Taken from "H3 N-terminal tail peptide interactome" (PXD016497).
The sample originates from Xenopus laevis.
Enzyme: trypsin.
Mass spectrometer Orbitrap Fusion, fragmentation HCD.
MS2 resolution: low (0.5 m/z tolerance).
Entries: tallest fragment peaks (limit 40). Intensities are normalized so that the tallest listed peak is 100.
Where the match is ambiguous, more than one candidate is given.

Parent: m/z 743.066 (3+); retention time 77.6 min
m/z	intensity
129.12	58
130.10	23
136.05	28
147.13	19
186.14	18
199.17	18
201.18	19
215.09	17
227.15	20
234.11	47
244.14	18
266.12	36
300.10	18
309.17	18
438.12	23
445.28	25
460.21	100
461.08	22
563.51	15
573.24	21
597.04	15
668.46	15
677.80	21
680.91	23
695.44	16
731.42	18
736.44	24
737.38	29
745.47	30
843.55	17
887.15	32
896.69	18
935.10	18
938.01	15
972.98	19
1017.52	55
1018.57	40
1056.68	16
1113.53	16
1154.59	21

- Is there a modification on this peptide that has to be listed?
  Nope.

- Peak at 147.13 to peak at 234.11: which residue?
  Difference 86.98, in line with serine (S) (residue mass 87.03).

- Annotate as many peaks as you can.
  [(147.13, "y1"), (234.11, "y2"), (460.21, "y4"), (573.24, "y5"), (1017.52, "y9"), (1154.59, "y10"), (677.80, "y12^2+"), (843.55, "y15^2+"), (887.15, "y16^2+"), (972.98, "y18^2+"), (186.14, "b2"), (129.12, "y1-H2O"), (266.12, "b3-NH3"), (438.12, "b5-NH3"), (745.47, "b15-H2O^2+"), (737.38, "precursor-H2O^3+"), (461.08, "y4 M+1"), (1018.57, "y9 M+1")]

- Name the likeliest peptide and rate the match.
  QGPATSLAFSLHPTVFIPESK [firm, 99%]

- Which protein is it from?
  Carboxypeptidase D (XELAEV_18011668mg, A0A974HXZ7), residues 404 to 424.

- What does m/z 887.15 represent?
  Ion y16^2+ is the peak at m/z 887.15: the last 16 residues (SLAFSLHPTVFIPESK), charge 2+.